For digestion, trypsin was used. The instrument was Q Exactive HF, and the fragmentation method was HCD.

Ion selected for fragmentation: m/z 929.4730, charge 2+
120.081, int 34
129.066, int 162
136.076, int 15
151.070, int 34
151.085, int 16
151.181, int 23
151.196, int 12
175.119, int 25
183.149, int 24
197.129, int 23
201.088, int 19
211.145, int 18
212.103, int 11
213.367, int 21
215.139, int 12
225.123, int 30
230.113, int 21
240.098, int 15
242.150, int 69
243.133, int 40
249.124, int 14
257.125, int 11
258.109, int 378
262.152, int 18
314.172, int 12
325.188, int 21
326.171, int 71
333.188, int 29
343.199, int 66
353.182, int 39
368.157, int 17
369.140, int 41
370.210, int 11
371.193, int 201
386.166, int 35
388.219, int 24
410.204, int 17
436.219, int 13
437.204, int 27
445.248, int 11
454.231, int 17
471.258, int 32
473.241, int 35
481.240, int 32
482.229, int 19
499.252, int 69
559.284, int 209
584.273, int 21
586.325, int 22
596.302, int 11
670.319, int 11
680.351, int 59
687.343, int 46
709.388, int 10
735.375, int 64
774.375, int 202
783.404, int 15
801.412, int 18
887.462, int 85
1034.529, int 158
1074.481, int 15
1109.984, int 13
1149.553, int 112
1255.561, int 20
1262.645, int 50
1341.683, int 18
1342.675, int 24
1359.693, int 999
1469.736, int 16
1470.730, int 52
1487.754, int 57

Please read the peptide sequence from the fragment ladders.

Precursor m/z = 929.4730, charge = 2+, neutral mass = 1856.931 Da.

y ladder as read from the C-terminus, with water plus a proton (19.018) as the base:
y1 175.119: +156.101 = R
y2 262.152: +87.033 = S
y3 333.188: +71.036 = A
y5 559.284: +226.096 = a gap that may be E + P (this step gives no order)
y6 687.343: +128.059 = Q
y7 774.375: +87.032 = S
y8 887.462: +113.087 = L/I
y9 1034.529: +147.067 = F
y10 1149.553: +115.024 = D
y11 1262.645: +113.092 = L/I
y12 1359.693: +97.048 = P
y13 1487.754: +128.061 = Q
Going from the last y ion to the whole peptide (MH+): 370.18 = an unread stretch

b series (read from the N-terminus; start 1.007, a proton):
b? 129.066: +128.059 = a gap that may be Q, or A + G (this step gives no order)
b? 258.109: +129.043 = E
b? 371.193: +113.084 = L/I
b? 499.252: +128.059 = Q
b? 596.302: +97.050 = P
b? 709.388: +113.086 = L/I

That gives <gap 128.059>ELQPLDFLSQ<gap 226.096>ASR; these steps do not settle the rest. Any L could be I.

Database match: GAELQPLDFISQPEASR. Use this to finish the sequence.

Gap 128.059 -> GA (128.059)
Gap 226.096 -> PE (226.095)
The whole peptide comes to 1856.927 Da, against 1856.931 measured.

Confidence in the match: 0.99
Peaks accounted for: 1359.693 y12+, 258.109 b3+, 559.284 y5+, 774.375 y7+, 371.193 b4+, 129.066 b2+, 1034.529 y9+, 1149.553 y10+, 887.462 y8+, 326.171 internal PLD, 242.150 internal LQ, 499.252 b5+, 343.199 a4+, 735.375 y13-H2O++, 680.351 y12++, 1487.754 y13+, 1470.730 y13-NH3+, 1262.645 y11+, 687.343 y6+, 243.133 internal EL, 353.182 b4-H2O+, 473.241 internal PLDF, 120.081 immonium F, 481.240 b5-H2O+, 471.258 a5+, 225.123 internal EL-H2O, 333.188 y3+, 175.119 y1+, 1342.675 y12-NH3+, 183.149 internal PL-CO, 586.325 internal PLDFI, 230.113 a3+, 201.088 internal AE, 482.229 b5-NH3+, 262.152 y2+, 1341.683 y12-H2O+, 211.145 internal PL, 454.231 internal QPLD, 1469.736 y13-H2O+, 240.098 b3-H2O+, 215.139 internal EL-CO, 314.172 internal AEL, 670.319 y6-NH3+, 596.302 b6+, 709.388 b7+